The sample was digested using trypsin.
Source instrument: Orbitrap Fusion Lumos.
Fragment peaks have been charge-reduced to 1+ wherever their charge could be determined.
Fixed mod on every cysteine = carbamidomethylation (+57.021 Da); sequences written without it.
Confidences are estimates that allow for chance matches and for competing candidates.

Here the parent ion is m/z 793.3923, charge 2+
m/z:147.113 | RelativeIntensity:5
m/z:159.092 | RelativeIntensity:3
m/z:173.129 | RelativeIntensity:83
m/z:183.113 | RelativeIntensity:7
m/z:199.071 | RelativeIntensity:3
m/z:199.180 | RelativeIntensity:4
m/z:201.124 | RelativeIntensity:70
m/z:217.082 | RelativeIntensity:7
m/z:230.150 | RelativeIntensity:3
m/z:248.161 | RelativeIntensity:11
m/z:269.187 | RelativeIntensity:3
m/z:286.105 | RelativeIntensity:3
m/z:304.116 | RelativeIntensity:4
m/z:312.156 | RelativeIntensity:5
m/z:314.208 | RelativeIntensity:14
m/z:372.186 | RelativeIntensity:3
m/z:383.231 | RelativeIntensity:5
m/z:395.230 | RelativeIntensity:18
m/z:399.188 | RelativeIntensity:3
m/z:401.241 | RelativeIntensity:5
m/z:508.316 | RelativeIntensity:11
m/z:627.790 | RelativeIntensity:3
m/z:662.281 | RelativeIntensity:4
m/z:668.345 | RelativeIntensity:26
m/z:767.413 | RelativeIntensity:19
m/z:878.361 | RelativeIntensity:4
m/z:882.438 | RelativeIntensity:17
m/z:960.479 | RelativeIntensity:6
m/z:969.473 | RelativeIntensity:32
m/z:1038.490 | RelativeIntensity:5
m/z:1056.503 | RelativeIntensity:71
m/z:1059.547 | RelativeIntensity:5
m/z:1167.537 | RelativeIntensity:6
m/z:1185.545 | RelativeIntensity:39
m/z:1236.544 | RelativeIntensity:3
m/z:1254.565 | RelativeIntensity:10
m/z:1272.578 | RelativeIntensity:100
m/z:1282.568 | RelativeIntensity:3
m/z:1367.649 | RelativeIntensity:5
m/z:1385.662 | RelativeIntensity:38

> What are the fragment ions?
147.113 [y1], 173.129 [a2], 183.113 [b2-H2O], 199.071 [int(SE-H2O)], 201.124 [b2], 217.082 [int(SE)], 230.150 [y2-H2O], 248.161 [y2], 286.105 [int(SES-H2O)], 304.116 [int(SES)], 314.208 [b3], 383.231 [b4-H2O], 395.230 [y3], 401.241 [b4], 508.316 [y4], 627.790 [y11-H2O^2], 668.345 [y5], 767.413 [y6], 882.438 [y7], 969.473 [y8], 1038.490 [y9-H2O], 1056.503 [y9], 1167.537 [y10-H2O], 1185.545 [y10], 1254.565 [y11-H2O], 1272.578 [y11], 1367.649 [y12-H2O], 1385.662 [y12]

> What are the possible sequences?
SILSESSDVCLFTK, 0.99